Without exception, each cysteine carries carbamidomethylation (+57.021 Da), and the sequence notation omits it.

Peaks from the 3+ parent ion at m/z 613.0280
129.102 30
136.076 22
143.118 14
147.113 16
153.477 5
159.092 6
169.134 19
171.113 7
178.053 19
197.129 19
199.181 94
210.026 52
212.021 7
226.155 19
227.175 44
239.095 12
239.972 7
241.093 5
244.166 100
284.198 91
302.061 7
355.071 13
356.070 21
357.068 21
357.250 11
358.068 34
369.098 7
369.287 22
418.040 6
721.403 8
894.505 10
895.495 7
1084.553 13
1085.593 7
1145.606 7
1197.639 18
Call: LLGLPVVNHSIHAEIPK
ID confidence: 90%
PTMs: none | Monoisotopic mass: 1836.0622 Da | Mass error: +0.0 ppm | Explained intensity: 60% | Bond coverage: 7 of 16 | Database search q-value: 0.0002 | Observed mass: 1836.062 Da | Order taken from the database: L4-V7, N8-H9, S10-E14
Peak annotations: 147.113 [y1] | 244.166 [y2] | 357.250 [y3] | 894.505 [y8] | 1145.606 [y10] | 227.175 [b2] | 284.198 [b3] | 129.102 [y1-H2O] | 226.155 [y2-H2O] | 199.181 [a2] | 143.118 [internal LG-CO] | 169.134 [internal PV-CO] | 171.113 [internal LG] | 197.129 [internal PV]

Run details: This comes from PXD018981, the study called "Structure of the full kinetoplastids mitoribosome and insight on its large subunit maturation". Organisms in this study: Leishmania tarentolae and Trypanosoma cruzi cruzi. Enzymatic digestion was performed using trypsin. Tandem mass spectra were obtained on Q Exactive.